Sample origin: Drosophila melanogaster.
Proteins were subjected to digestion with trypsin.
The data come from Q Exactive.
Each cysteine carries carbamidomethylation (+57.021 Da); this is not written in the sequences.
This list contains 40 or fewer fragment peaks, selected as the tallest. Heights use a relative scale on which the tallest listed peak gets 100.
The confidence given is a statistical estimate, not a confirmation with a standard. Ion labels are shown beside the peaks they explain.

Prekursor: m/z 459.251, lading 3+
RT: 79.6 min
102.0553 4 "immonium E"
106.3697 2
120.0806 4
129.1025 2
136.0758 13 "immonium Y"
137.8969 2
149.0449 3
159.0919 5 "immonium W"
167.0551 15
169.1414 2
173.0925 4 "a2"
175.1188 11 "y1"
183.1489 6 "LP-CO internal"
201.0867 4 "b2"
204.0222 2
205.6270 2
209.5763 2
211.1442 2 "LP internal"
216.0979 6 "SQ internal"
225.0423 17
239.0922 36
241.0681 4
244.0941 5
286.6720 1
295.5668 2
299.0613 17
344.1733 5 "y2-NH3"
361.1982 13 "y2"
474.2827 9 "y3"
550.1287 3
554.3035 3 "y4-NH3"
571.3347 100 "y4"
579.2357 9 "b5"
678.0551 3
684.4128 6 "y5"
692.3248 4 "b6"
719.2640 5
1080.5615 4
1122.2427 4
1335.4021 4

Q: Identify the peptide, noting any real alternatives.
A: AESQYLLPIWR, 99%

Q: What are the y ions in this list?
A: y1, y2, y3, y4 and y5.

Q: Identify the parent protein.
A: Dynein-1, subspecies f (Dhc98D, Q9VAV5), residues 1128 to 1138.